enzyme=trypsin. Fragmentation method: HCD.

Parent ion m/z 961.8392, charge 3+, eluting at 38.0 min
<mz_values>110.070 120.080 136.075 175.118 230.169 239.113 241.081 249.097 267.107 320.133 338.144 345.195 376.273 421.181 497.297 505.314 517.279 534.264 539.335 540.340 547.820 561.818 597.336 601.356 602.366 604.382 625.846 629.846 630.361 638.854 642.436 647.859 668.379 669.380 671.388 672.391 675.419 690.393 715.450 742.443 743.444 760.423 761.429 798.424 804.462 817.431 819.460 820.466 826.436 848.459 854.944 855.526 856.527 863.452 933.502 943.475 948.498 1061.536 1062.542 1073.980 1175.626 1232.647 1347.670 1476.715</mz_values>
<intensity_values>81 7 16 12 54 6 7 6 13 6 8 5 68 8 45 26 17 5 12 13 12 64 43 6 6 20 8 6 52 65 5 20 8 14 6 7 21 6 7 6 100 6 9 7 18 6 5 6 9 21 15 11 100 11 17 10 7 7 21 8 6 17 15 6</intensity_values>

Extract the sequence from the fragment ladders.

Precursor neutral mass is 2882.496 Da (m/z 961.8392, charge state 3+).

y series | from C-terminus | start H2O + H+ (19.018):
y1 376.273: +357.255 = K(+229.16)
y2 505.314: +129.041 = E
y3 604.382: +99.068 = V
y4 675.419: +71.037 = A
y5 804.462: +129.043 = E
y6 933.502: +129.040 = E
y7 1062.542: +129.040 = E
y8 1175.626: +113.084 = L/I
y9 1232.647: +57.021 = G
y10 1347.670: +115.023 = D
y11 1476.715: +129.045 = E
From the last y ion to the whole peptide (MH+): 1406.79 = a gap that this step does not resolve

b-ion series, N-terminus onward, starting at 1.007 (a proton):
b1 345.195: +344.188 = D with the terminal +229.16
b3 517.279: +172.084 = a gap that fits A + T (order open)
b4 630.361: +113.082 = L/I
b5 743.444: +113.083 = L/I
b6 856.527: +113.083 = L/I

Between the cleavages of b 856.527 and y 1476.715, by the precursor mass: 551.27 = a gap that this step does not resolve

The steps fix [TMT6plex]-D[172.084 Da]LLL[551.27 Da]EDGLEEEAVEK[TMT6plex], where a mass stands for residues that they leave open. L = Leu or Ile.

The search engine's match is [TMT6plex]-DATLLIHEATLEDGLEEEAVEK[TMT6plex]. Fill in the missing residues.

172.084 Da is AT, whose residues add up to 172.085.
551.27 Da is HEATL, whose residues add up to 551.270.
Peptide mass: 2882.517 Da (calculated).

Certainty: 0.99
Assigned peaks:
| m/z | ion |
|---|---|
| 376.273 | y1 |
| 505.314 | y2 |
| 604.382 | y3 |
| 675.419 | y4 |
| 804.462 | y5 |
| 933.502 | y6 |
| 1062.542 | y7 |
| 1175.626 | y8 |
| 1232.647 | y9 |
| 1347.670 | y10 |
| 1476.715 | y11 |
| 345.195 | b1 |
| 517.279 | b3 |
| 630.361 | b4 |
| 743.444 | b5 |
| 856.527 | b6 |
| 497.297 | b7^2+ |
| 561.818 | b8^2+ |
| 597.336 | b9^2+ |
| 647.859 | b10^2+ |
| 826.436 | b13^2+ |
| 854.944 | b14^2+ |
| 638.854 | b10-H2O^2+ |
| 817.431 | b13-H2O^2+ |
| 602.366 | a4 |
| 715.450 | a5 |
| 239.113 | internal-HE-CO |
| 249.097 | internal-HE-H2O |
| 267.107 | internal-HE |
| 320.133 | internal-HEA-H2O |
| 338.144 | internal-HEA |
| 110.070 | H immonium |
| 230.169 | intact tag |